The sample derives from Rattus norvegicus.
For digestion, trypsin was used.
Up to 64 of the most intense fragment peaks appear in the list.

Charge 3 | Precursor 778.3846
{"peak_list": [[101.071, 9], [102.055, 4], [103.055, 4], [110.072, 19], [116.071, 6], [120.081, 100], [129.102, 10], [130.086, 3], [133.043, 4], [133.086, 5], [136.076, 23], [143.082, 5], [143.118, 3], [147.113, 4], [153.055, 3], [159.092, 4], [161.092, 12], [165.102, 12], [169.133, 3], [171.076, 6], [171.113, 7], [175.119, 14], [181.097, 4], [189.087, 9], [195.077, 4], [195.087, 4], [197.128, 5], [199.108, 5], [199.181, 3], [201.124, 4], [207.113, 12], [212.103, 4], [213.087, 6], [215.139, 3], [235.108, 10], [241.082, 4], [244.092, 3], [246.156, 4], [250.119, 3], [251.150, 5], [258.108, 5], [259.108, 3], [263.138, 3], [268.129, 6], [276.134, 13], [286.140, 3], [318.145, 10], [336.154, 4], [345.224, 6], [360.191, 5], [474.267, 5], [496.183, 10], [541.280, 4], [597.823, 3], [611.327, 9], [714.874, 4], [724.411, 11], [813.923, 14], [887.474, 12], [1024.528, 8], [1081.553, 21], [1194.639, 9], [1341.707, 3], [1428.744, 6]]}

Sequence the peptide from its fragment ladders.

Precursor m/z = 778.3846, charge = 3+, neutral mass = 2332.132 Da.

Reading from the C-terminal end, the y series starts at water plus a proton (19.018):
y1 175.119: +156.101 = R
y2 246.156: +71.037 = A
y3 345.224: +99.068 = V
y4 474.267: +129.043 = E
y5 611.327: +137.060 = H
y6 724.411: +113.084 = L/I
y7 887.474: +163.063 = Y
y8 1024.528: +137.054 = H
y9 1081.553: +57.025 = G
y10 1194.639: +113.086 = L/I
y11 1341.707: +147.068 = F
y12 1428.744: +87.037 = S
Gap from the last y ion to MH+: 904.40 = a gap (residues unknown)

For the b series, read from the N-terminus and start from a proton (1.007):
b2 189.087: +188.080 = a gap, perhaps G + M, or S + T
b3 336.154: +147.067 = F

Joining the ladders at b 336.154 and y 1428.744: 569.25 = a gap (residues unknown)

Reading, N- to C-terminus: [188.080 Da]F[569.25 Da]SFLGHYLHEVAR (unresolved stretches are given as masses). L = Leu or Ile.

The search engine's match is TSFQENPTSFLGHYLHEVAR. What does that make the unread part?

188.080: TS, 188.080 by calculation
569.25: QENPT, 569.245 by calculation
Peptide mass: 2332.124 Da (calculated).

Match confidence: 0.99
Assignments:
120.081	Imm-F
136.076	Imm-Y
1081.553	y(9)
110.072	Imm-H
175.119	y(1)
813.923	y(14)²⁺
276.134	internal FQ
207.113	internal SF-CO
887.474	y(7)
161.092	a(2)
724.411	y(6)
318.145	b(3)-H2O
235.108	internal SF
189.087	b(2)
1194.639	y(10)
611.327	y(5)
101.071	Imm-Q
1024.528	y(8)
171.113	internal LG
1428.744	y(12)
171.076	b(2)-H2O
268.129	internal PTS-H2O
345.224	y(3)
258.108	internal QE
251.150	internal LH
474.267	y(4)
199.108	internal PT
181.097	internal PT-H2O
195.087	internal GH
212.103	internal NP
246.156	y(2)
714.874	y(12)²⁺
336.154	b(3)
102.055	Imm-E
541.280	y(9)²⁺
286.140	internal PTS
1341.707	y(11)
143.118	internal LG-CO
597.823	y(10)²⁺
244.092	internal EN